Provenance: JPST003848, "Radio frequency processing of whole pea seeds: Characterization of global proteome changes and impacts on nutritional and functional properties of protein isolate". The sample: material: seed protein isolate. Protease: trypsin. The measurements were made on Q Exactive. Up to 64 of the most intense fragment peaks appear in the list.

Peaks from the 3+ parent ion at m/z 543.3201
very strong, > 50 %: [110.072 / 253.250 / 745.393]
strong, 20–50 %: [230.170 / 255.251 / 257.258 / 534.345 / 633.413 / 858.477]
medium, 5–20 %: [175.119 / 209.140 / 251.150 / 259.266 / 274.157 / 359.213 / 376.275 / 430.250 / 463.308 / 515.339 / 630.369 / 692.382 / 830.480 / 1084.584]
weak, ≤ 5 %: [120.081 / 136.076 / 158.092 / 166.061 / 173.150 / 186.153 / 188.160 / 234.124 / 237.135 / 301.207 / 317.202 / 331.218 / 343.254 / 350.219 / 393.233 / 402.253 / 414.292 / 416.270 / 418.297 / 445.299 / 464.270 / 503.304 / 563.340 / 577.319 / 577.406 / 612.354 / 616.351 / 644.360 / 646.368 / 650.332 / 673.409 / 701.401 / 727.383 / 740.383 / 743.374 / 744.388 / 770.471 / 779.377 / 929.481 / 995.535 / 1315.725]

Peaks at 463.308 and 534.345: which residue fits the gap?
Gap of 71.037 observed, consistent with residue mass 71.037 for alanine (A).

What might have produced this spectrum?
(+229.16)-EALSDLHVASK(+229.16), confident, 99%

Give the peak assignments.
y1 (376.275), y2 (463.308), y3 (534.345), y4 (633.413), y5 (770.471), b1 (359.213), b2 (430.250), b4 (630.369), b5 (745.393), b6 (858.477), b7 (995.535), y2-H2O (445.299), b4-H2O (612.354), b5-H2O (727.383), a1 (331.218), a2 (402.253), a3 (515.339), a6 (830.480), internal HV-CO (209.140), internal HV (237.135), internal LH (251.150), internal LHV (350.219), immonium H (110.072), whole tag (230.170)